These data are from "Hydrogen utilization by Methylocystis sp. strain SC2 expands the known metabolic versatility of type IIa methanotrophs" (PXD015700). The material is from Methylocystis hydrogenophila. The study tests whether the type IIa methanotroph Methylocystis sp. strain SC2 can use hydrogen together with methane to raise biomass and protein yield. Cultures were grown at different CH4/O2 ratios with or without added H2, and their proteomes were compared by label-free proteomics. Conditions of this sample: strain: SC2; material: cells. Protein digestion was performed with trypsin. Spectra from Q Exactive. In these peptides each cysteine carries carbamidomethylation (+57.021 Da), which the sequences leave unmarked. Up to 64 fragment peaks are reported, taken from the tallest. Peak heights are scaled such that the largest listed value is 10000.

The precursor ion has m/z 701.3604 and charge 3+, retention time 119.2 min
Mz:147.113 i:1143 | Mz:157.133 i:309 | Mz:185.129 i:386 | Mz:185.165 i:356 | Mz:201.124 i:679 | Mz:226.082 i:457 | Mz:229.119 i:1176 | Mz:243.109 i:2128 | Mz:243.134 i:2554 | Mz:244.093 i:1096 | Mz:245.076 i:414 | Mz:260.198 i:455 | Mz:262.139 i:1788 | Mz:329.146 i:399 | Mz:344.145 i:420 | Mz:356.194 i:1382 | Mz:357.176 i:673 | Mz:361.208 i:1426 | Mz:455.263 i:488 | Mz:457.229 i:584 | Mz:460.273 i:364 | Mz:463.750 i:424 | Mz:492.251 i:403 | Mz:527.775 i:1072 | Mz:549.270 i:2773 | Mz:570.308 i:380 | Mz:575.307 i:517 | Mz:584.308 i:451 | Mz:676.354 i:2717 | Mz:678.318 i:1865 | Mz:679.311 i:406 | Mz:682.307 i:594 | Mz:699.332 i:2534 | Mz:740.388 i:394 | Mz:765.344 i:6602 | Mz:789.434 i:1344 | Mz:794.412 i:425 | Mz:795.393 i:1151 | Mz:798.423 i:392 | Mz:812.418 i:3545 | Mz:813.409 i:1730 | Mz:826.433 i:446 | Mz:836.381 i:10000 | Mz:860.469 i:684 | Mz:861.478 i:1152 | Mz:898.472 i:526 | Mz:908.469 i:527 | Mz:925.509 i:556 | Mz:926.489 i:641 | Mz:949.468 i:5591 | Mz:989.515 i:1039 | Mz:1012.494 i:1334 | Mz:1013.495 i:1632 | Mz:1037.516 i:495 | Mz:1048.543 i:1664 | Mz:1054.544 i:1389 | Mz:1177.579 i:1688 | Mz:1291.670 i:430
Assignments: 147.113 = y1, 262.139 = y2, 361.208 = y3, 492.251 = y4, 549.270 = y5, 678.318 = y6, 765.344 = y7, 836.381 = y8, 949.468 = y9, 1048.543 = y10, 1177.579 = y11, 243.109 = b2, 356.194 = b3, 455.263 = b4, 699.332 = b6, 812.418 = b7, 925.509 = b8, 1054.544 = b9, 226.082 = b2-NH3, 682.307 = b6-NH3, 794.412 = b7-H2O, 795.393 = b7-NH3, 908.469 = b8-NH3, 1037.516 = b9-NH3, 157.133 = int(IA-CO), 185.129 = int(IA), 201.124 = int(EV-CO), 229.119 = int(EV), 243.134 = int(EI), 245.076 = int(DE), 344.145 = int(VDE), 457.229 = int(LVDE)
Match: NQLVDEIIEVIASEGMVDK
Estimated confidence: high
Modified residues: none; Molecular formula: C90H152N22O33S; Precursor mass error: -0.9 ppm; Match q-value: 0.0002